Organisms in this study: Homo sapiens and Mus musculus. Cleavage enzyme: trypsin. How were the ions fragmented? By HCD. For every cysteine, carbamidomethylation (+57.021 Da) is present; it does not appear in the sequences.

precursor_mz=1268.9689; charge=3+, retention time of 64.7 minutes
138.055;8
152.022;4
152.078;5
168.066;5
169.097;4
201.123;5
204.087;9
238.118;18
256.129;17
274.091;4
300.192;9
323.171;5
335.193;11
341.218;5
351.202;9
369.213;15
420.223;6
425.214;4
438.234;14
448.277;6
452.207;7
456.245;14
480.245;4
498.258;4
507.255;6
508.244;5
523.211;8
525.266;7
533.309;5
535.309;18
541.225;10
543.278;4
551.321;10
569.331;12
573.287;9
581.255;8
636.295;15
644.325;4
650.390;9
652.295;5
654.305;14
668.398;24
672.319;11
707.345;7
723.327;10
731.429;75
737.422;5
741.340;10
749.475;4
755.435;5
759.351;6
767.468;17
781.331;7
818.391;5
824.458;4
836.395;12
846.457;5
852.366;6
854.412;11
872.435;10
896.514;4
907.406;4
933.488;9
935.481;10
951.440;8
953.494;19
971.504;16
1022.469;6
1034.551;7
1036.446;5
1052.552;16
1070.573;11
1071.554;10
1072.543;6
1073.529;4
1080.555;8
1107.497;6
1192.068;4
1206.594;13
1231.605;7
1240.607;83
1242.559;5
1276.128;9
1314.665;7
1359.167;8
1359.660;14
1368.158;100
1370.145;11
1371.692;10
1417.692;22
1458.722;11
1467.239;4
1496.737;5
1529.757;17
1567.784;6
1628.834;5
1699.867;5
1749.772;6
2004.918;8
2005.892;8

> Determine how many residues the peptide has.
38 residues in total.

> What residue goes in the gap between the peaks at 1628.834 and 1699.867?
Taking the difference yields 71.033, in agreement with alanine (A), residue mass 71.037.

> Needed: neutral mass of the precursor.
3803.885 Da, obtained as 3 × (m/z − 1.00728).

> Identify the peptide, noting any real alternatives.
ESSPGTLSLVVPSAPPQEEAEAVASGPHFSDPVSLSTK, 99%

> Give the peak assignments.
1368.158 is y27²⁺; 1240.607 is y24²⁺; 731.429 is y7; 1417.692 is y28²⁺; 953.494 is b10-H2O; 535.309 is y5; 238.118 is internal PGT-H2O; 256.129 is internal PGT; 1529.757 is y15; 1052.552 is b11-H2O; 971.504 is b10; 369.213 is internal PGTL; 1359.660 is y27-NH3²⁺; 456.245 is internal PGTLS; 654.305 is b7-H2O; 569.331 is internal PGTLSL; 1458.722 is y14; 335.193 is y3; 1070.573 is b11; 672.319 is b7; 541.225 is b6-H2O; 872.435 is b9; 1371.692 is y13; 741.340 is b8-H2O; 300.192 is internal SLV; 933.488 is y9; 1276.128 is y25²⁺; 581.255 is internal PPQEE; 1359.167 is y27-H2O²⁺; 1080.555 is y10; 1314.665 is y12; 1231.605 is y24-H2O²⁺; 448.277 is y4; 759.351 is b8; 1699.867 is y17; 201.123 is internal LS; 846.457 is y8; 652.295 is internal PPQEEA; 1628.834 is y16; 323.171 is internal PPQ; 1467.239 is y29²⁺; 169.097 is internal AP; 1192.068 is y23²⁺; 644.325 is a7

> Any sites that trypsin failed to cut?
None present.

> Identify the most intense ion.
Peak m/z 1368.158 -> y27²⁺: the last 27 residues (PSAPPQEEAEAVASGPHFSDPVSLSTK), charge 2+.

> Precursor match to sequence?
The calculated m/z is 1268.9653, so the error is +2.8 ppm.

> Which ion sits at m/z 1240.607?
Identity of m/z 1240.607: y24²⁺ - the last 24 residues (PPQEEAEAVASGPHFSDPVSLSTK), charge 2+.